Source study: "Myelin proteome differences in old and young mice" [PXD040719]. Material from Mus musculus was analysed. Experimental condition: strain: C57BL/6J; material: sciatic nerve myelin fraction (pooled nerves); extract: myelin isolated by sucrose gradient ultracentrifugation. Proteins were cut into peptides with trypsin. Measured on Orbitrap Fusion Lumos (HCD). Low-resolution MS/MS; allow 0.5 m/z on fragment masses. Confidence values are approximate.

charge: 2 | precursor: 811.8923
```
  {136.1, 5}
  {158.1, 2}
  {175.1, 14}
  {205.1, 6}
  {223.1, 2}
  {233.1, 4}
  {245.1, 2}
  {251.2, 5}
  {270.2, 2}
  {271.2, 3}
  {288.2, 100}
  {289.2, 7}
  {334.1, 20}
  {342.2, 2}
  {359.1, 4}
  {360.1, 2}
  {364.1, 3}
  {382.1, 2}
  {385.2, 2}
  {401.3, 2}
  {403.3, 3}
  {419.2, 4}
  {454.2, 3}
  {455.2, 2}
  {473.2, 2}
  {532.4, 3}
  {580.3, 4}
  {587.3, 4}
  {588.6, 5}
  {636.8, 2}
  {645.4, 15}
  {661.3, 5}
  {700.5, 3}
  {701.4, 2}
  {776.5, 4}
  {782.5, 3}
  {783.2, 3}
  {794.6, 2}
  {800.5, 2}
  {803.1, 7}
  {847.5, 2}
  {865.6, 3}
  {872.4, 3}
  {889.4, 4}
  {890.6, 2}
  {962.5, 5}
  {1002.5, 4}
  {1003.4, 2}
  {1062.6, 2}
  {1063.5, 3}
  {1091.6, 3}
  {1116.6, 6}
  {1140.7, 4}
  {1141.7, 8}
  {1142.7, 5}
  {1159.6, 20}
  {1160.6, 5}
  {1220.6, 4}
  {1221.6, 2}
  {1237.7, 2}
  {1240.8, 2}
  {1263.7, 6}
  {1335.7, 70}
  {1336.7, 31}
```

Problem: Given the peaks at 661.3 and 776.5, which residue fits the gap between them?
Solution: Here the gap is 115.2, a match for aspartate (D) with its residue mass of 115.0.

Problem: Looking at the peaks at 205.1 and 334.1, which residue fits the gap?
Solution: A residue mass of 129.0, that of glutamate (E), matches the observed gap of 129.0.

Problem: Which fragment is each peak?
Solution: 158.1 -> y1-NH3; 175.1 -> y1; 205.1 -> b2; 270.2 -> y2-H2O; 271.2 -> y2-NH3; 288.2 -> y2; 334.1 -> b3; 385.2 -> y3-H2O; 403.3 -> y3; 419.2 -> a4; 532.4 -> y4; 645.4 -> y10++; 661.3 -> y5; 776.5 -> y6; 847.5 -> b7; 962.5 -> b8; 1062.6 -> y8-NH3; 1063.5 -> a9; 1091.6 -> b9; 1159.6 -> y9-NH3; 1160.6 -> y9-NH3 isotope; 1220.6 -> b10; 1221.6 -> b10 isotope; 1335.7 -> b11; 1336.7 -> b11 isotope

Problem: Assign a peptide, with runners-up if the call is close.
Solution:
1) FGEIPFRDEEDLR (secure, 99%)

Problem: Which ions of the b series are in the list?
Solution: b2, b3, b7, b8, b9, b10 and b11.

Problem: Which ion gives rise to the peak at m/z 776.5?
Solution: m/z 776.5 is labelled y6, which refers to the last 6 residues (DEEDLR), charge 1+.

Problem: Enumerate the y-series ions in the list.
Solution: y1, y2, y3, y4, y5, y6 and y10.